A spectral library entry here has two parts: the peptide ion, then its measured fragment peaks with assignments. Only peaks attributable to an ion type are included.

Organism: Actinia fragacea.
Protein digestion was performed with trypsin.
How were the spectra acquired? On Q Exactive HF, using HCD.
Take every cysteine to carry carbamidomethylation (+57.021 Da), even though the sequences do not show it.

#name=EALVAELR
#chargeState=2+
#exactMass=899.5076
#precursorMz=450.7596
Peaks
102.05 = 70 a1 | 158.09 = 58 y1-NH3 | 173.09 = 238 a2 | 175.12 = 248 y1 | 183.08 = 87 b2-H2O
201.09 = 302 b2 | 271.17 = 91 y2-NH3 | 288.20 = 368 y2 | 296.16 = 70 b3-H2O | 314.17 = 51 b3
395.23 = 62 b4-H2O | 417.24 = 138 y3 | 488.28 = 999 y4 | 587.35 = 593 y5 | 700.43 = 239 y6
Confidence in the match: 99%